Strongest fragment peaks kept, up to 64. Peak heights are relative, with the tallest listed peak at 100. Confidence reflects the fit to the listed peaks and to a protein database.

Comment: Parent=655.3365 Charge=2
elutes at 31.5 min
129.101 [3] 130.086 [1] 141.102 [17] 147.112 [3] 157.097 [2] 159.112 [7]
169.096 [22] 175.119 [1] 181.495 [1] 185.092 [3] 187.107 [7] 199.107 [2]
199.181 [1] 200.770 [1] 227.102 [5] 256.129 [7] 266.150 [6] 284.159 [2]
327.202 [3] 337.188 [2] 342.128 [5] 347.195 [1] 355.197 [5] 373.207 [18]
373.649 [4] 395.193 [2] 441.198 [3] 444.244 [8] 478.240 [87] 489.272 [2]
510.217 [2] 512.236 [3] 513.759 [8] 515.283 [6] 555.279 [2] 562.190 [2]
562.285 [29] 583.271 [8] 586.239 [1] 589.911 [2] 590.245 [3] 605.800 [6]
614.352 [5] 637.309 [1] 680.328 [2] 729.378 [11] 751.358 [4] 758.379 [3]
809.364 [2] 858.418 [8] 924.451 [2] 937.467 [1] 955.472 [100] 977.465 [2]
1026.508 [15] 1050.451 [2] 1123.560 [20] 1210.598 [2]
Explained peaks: y1-H2O 129.10; y1-NH3 130.09; y1 147.11; internal-SP-CO 157.10; a2 159.11; b2-H2O 169.10; internal-SP 185.09; b2 187.11; internal-PE-CO 199.11; internal-PE 227.10; internal-SPA 256.13; b3-H2O 266.15; b3 284.16; a4 327.20; b4-H2O 337.19; internal-PED 342.13; b4 355.20; y3 373.21; internal-PAPE 395.19; internal-PEDV 441.20; y4 444.24; y9++ 478.24; internal-PAPED 510.22; internal-PEDVA 512.24; y10++ 513.76; y5 515.28; y11++ 562.29; internal-PEDVAA 583.27; y12++ 605.80; y6 614.35; y7 729.38; y8 858.42; b10 937.47; y9 955.47; y10 1026.51; y11 1123.56; y12 1210.60
What it could be:
* VSPAPEDVAAPEK (99%)
Modified residues: none
Calculated mass: 1308.6561 Da
Mass error: +1.8 ppm
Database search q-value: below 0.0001
Source protein: Uncharacterized protein (TGME49_230940, S8F2W9)
Protein positions: 438-450
Residues the ladder does not order: P11-E12

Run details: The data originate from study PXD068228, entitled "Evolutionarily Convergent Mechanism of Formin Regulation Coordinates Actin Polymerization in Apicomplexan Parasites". Organism(s): Toxoplasma gondii ME49. Experimental condition: strain: ME49; extract: in-gel tryptic digest. The peptides result from digestion with trypsin. The instrument in this experiment was Orbitrap Eclipse.